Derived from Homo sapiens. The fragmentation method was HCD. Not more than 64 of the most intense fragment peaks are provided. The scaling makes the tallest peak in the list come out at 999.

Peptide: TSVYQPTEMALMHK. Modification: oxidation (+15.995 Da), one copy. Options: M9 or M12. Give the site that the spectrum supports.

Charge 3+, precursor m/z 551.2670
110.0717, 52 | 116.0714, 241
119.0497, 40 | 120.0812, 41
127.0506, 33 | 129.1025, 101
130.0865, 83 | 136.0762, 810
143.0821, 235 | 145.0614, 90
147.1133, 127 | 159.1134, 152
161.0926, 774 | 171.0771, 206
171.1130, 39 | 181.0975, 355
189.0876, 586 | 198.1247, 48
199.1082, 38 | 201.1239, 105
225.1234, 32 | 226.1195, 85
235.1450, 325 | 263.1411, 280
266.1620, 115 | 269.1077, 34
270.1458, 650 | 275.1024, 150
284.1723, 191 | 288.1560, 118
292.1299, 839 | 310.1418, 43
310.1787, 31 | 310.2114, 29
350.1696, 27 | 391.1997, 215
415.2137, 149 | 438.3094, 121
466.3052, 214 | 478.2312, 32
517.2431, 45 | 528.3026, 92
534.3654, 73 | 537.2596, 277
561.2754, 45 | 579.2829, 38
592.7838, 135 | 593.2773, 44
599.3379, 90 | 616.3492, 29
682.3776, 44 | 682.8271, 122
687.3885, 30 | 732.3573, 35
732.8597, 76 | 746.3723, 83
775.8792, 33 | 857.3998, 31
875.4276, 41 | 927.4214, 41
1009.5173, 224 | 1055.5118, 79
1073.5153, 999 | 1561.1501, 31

The modification resides on M9; written in full, TSVYQPTEM[+15.9949]ALMHK. Judged by y(3) at 415.2137, y(4) at 528.3026 and y(5) at 599.3379, the fit is to M9 and not to M12.

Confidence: high, 99%
What each peak is: y(1) = 147.1133 | y(2) = 284.1723 | y(3) = 415.2137 | y(4) = 528.3026 | y(5) = 599.3379 | y(6) = 746.3723 | y(9) = 1073.5153 | y(9)^2+ = 537.2596 | y(11)^2+ = 682.8271 | y(12)^2+ = 732.3573 | y(13)^2+ = 775.8792 | b(2) = 189.0876 | b(3) = 288.1560 | b(5) = 579.2829 | y(1)-18 = 129.1025 | y(1)-17 = 130.0865 | y(2)-18 = 266.1620 | y(6)-64 = 682.3776 | y(7)-18 = 857.3998 | y(9)-64 = 1009.5173 | y(9)-18 = 1055.5118 | y(10)-17^2+ = 592.7838 | b(2)-18 = 171.0771 | b(3)-18 = 270.1458 | a(2) = 161.0926 | internal PT-28 = 171.1130 | internal PT-18 = 181.0975 | internal QP-28 = 198.1247 | internal PT = 199.1082 | internal QP = 226.1195 | internal VY-28 = 235.1450 | internal VY = 263.1411 | internal MH = 269.1077 | internal YQ = 292.1299 | internal SVY = 350.1696 | internal VYQ = 391.1997 | internal SVYQ = 478.2312 | Imm-H = 110.0717 | Imm-Y = 136.0762